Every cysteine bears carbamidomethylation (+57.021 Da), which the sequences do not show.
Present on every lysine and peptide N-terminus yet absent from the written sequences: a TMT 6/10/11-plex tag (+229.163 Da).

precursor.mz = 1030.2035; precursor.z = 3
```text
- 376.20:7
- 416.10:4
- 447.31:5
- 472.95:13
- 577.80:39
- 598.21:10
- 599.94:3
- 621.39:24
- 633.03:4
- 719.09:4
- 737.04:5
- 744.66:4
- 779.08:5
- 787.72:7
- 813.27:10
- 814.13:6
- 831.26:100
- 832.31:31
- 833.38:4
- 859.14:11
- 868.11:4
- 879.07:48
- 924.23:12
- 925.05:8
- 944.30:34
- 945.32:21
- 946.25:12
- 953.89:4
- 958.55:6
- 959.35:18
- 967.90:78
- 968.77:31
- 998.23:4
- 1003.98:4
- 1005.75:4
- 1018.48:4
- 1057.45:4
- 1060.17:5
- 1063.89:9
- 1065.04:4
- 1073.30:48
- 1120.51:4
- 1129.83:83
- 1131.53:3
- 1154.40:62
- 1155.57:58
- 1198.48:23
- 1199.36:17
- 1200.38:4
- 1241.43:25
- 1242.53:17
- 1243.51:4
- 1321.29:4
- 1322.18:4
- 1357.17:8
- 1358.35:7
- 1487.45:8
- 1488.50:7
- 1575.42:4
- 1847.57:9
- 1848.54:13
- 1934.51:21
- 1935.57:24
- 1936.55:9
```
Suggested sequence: GVLVDEENICESCLSPILPTDAAK (confident)
Calculated monoisotopic mass: 3087.5874 Da
Precursor error: +0.4 ppm
Intensity explained: 76%
Bond coverage: 12 of 23
Protein: Vacuolar protein sorting-associated protein 41 homolog (Vps41, Q5KU39)
Protein's organism: Mus musculus
Neutral mass: 3087.589 Da
Peak assignments:
m/z 376.20: y1
m/z 416.10: y6(2+)
m/z 447.31: y2
m/z 472.95: y7(2+)
m/z 577.80: y9(2+)
m/z 598.21: b4
m/z 621.39: y10(2+)
m/z 633.03: y4
m/z 787.72: b12(2+)
m/z 813.27: y6-18
m/z 814.13: y6-18 isotope
m/z 831.26: y6
m/z 832.31: y6 isotope
m/z 859.14: b13-18(2+) or b13-17(2+)
m/z 924.23: b14(2+)
m/z 944.30: y7
m/z 945.32: y7 isotope
m/z 959.35: b15-18(2+) or b15-17(2+)
m/z 967.90: b15(2+)
m/z 1057.45: y8
m/z 1063.89: b17-18(2+)
m/z 1073.30: b17(2+)
m/z 1120.51: b18-18(2+)
m/z 1129.83: b18(2+)
m/z 1154.40: y9
m/z 1198.48: b9
m/z 1199.36: b9 isotope
m/z 1241.43: y10
m/z 1242.53: y10 isotope
m/z 1321.29: b22(2+)
m/z 1357.17: b23(2+)
m/z 1487.45: b11
m/z 1488.50: b11 isotope
m/z 1847.57: b14
m/z 1848.54: b14 isotope
m/z 1934.51: b15
m/z 1935.57: b15 isotope

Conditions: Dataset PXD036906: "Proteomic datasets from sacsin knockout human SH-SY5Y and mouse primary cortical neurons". The sample was prepared from Mus musculus. For digestion, trypsin was used. Fragmented using CID. Fragment tolerance: 0.5 m/z.